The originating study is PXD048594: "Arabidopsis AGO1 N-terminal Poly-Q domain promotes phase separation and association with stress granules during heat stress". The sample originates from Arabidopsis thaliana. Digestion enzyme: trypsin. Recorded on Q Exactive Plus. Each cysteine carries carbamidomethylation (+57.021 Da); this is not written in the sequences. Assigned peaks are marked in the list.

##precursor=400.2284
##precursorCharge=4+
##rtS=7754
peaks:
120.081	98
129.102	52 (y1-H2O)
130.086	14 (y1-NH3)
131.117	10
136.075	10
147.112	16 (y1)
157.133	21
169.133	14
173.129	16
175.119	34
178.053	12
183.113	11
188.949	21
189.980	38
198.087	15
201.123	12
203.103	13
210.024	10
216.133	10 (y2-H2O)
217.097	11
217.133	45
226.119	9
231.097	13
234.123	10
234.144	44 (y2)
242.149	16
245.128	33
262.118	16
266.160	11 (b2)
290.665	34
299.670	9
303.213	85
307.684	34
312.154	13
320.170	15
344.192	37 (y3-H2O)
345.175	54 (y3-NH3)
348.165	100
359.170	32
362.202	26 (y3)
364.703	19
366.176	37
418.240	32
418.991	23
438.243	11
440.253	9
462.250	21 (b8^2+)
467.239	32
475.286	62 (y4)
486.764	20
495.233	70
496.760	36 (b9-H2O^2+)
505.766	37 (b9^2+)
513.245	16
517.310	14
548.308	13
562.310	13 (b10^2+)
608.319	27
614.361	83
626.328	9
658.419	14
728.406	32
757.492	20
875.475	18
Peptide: HKGKLETESLLQSK
Conf.: 0.99
Molecular formula: C69H120N20O23; Theoretical neutral mass: 1596.8835 Da; Intensity explained: 25%; Bonds covered: 7 of 13
Another precursor seems to contribute: EVHFLPFNPVDKR/4 at m/z 400.22, with y1 175.12, y2 303.21, b3 366.18, y3 418.24, b4 513.25, y4 517.31, y5 614.36, b5 626.33, y6 728.41, y7 875.48